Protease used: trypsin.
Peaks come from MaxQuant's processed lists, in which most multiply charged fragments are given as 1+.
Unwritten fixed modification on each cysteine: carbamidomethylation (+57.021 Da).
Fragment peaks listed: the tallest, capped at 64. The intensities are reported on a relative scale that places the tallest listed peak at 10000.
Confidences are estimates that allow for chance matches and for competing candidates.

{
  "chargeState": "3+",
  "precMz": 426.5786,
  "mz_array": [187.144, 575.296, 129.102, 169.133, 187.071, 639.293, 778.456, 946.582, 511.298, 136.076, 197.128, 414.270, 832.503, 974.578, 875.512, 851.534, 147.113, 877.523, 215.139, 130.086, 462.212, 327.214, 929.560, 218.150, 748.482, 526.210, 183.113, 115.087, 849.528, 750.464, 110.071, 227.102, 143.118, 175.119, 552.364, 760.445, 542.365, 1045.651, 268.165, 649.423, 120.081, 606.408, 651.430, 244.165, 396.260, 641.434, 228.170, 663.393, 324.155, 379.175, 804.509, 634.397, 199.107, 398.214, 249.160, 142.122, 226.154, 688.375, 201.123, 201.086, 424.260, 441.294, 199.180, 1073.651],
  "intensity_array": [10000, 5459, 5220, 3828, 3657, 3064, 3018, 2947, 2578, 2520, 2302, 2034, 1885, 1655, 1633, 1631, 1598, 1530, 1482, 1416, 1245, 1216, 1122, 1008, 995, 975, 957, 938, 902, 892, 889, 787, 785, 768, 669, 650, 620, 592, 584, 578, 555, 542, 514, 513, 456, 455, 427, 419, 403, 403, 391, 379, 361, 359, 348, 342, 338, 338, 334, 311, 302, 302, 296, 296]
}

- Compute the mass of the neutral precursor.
  1276.714 Da, calculated as (m/z − 1.00728) × 3.

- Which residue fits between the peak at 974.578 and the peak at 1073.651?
  A residue mass of 99.068, that of valine (V), matches the observed gap of 99.073.

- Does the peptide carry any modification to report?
  No.

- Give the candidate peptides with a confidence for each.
  GLRPKPEPVVEG - confident

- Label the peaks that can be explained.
  327.21 [b3 +GLR], 424.26 [b4 +P], 552.36 [b5 +K], 649.42 [b6 +P], 778.46 [b7 +E], 875.51 [b8 +P], 974.58 [b9 +V], 1073.65 [b10 +V], 187.07 [y2-H2O], 760.45 [b7-H2O], 143.12 [a2], 750.46 [a7], 946.58 [a9], 1045.65 [a10]

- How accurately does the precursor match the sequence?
  The mass error is 0.0 ppm, as the calculated m/z is 426.5786.

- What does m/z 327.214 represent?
  m/z 327.214 is identified as b3, representing the first 3 residues (GLR), charge 1+.

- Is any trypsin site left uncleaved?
  None.

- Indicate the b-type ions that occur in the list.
  b3, b4, b5, b6, b7, b8, b9 and b10.